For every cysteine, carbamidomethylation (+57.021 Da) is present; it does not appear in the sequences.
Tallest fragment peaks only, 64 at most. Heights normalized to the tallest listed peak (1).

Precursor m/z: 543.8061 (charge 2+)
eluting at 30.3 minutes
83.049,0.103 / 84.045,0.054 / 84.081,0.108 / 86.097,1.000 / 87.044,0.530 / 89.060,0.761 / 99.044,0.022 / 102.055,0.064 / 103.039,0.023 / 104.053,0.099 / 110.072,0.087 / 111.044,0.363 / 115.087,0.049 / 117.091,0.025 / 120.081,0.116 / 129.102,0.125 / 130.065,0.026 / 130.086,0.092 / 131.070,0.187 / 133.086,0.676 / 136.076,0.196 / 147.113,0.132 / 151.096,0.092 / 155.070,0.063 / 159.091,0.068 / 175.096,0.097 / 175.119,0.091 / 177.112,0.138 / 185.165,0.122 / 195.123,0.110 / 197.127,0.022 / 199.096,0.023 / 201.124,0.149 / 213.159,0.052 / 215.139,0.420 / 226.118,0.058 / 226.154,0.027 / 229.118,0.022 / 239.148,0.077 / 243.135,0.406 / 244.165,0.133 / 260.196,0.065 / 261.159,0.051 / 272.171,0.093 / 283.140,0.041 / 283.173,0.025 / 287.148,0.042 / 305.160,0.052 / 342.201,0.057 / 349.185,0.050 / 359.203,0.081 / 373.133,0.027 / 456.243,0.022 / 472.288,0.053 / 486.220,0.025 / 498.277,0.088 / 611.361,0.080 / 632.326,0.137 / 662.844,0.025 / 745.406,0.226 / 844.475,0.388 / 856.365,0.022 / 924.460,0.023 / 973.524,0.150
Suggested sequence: IEVLNEELK
Chance of being right: 0.99
Matched intensity: 40%; Bond coverage: 6 of 8; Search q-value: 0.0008; Protein match: Protein lava lamp-like (NEZAVI_LOCUS9771, A0A9P0HDU5); Taxon: Nezara viridula
Fragment ions: 84.045 = Imm-E-H2O | 84.081 = Imm-K-NH3 | 86.097 = Imm-L/I | 102.055 = Imm-E | 129.102 = y1-H2O | 130.086 = y1-NH3 | 147.113 = y1 | 215.139 = a2 | 243.135 = b2 | 260.196 = y2 | 342.201 = b3 | 373.133 = NEE internal | 456.243 = EVLN internal | 486.220 = LNEE internal | 632.326 = y5 | 745.406 = y6 | 844.475 = y7 | 973.524 = y8

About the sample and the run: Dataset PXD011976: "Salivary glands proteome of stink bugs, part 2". The sample under study is from Nezara viridula. Recorded for this sample: material: salivary glands; sex and stage: mature female; extract: soluble protein extract, trypsin digest. The protease here was trypsin. Instrument = Q Exactive Plus.